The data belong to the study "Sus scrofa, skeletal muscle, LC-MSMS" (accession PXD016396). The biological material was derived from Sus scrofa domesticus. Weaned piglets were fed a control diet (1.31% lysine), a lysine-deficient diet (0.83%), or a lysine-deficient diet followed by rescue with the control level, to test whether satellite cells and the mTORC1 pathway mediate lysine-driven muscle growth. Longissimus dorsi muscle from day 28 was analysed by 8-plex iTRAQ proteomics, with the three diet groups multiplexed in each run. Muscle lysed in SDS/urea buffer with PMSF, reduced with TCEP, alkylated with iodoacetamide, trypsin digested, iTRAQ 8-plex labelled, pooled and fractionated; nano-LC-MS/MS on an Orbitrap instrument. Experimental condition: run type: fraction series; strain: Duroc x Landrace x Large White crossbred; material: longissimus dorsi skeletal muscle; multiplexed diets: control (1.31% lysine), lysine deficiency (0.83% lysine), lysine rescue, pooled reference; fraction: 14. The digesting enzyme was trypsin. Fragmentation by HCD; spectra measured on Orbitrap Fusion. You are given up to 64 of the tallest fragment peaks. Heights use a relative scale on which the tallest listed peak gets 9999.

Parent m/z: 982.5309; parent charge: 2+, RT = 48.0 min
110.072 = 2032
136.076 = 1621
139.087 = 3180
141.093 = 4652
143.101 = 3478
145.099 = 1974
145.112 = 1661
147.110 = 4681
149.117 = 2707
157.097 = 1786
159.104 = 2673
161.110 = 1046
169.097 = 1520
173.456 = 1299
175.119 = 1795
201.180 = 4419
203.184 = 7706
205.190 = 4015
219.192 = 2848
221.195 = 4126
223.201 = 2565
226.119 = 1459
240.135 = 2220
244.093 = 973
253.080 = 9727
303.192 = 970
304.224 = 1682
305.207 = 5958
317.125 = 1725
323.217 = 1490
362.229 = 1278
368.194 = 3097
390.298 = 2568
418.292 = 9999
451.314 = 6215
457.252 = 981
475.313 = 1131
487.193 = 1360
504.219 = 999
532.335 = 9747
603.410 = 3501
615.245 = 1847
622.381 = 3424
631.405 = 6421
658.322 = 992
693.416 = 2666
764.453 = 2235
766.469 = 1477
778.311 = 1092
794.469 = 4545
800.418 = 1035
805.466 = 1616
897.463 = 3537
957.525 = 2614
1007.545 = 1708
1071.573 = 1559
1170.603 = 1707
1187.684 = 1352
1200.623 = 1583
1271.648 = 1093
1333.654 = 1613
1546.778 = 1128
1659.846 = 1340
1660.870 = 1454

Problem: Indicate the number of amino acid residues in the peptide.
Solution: It has 12 residues.

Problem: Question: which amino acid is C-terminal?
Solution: K (lysine).

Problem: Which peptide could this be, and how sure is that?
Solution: (+304.21)-INVYYNEAAGNK(+304.21)
Confidence: 99%

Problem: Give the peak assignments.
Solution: 136.076 -> immonium Y; 390.298 -> a1; 418.292 -> b1; 451.314 -> y1; 532.335 -> b2; 603.410 -> a3; 622.381 -> y3; 631.405 -> b3; 658.322 -> y9-H2O++; 693.416 -> y4; 764.453 -> y5; 766.469 -> a4; 794.469 -> b4; 957.525 -> b5; 1007.545 -> y7; 1071.573 -> b6; 1170.603 -> y8; 1200.623 -> b7; 1271.648 -> b8; 1333.654 -> y9; 1546.778 -> y11

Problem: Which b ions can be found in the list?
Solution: b1, b2, b3, b4, b5, b6, b7 and b8.

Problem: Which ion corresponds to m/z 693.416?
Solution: m/z 693.416: y4, the last 4 residues (AGNK), charge 1+.

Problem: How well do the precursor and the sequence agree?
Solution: We calculate m/z 982.5385, so the error is -7.7 ppm.